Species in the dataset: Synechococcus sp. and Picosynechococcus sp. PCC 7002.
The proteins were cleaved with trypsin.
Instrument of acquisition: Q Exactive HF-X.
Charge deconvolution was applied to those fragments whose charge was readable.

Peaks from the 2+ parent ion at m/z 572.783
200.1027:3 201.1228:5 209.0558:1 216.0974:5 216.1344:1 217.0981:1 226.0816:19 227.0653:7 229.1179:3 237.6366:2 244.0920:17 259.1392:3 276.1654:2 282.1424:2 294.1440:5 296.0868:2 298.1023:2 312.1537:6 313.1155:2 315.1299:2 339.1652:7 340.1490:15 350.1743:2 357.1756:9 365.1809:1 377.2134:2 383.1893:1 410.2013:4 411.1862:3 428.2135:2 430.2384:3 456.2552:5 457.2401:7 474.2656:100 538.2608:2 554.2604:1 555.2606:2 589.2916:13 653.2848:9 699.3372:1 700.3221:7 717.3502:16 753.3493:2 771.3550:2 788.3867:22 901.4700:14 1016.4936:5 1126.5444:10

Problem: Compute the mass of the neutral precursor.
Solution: Result 1143.551 Da; calc: (m/z − 1.00728) × 2.

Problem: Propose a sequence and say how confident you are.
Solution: QDLAQDPTTR (confident, 99%)

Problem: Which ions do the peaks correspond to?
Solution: 200.1027 internal-AQ, 201.1228 internal-DL-CO, 216.0974 a2, 217.0981 a2 M+1, 226.0816 b2-H2O, 227.0653 b2-NH3, 229.1179 internal-DL, 244.0920 b2, 259.1392 y2-NH3, 276.1654 y2, 315.1299 internal-AQD, 339.1652 b3-H2O, 340.1490 b3-NH3, 350.1743 y6-H2O++, 357.1756 b3, 377.2134 y3, 410.2013 b4-H2O, 411.1862 b4-NH3, 428.2135 b4, 456.2552 y4-H2O, 457.2401 y4-NH3, 474.2656 y4, 538.2608 b5-H2O, 589.2916 y5, 653.2848 b6-H2O, 699.3372 y6-H2O, 700.3221 y6-NH3, 717.3502 y6, 771.3550 y7-NH3, 788.3867 y7, 901.4700 y8, 1016.4936 y9

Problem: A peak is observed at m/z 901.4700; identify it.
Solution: m/z: 901.4700 | Ion: y8 | Description: the last 8 residues (LAQDPTTR), charge 1+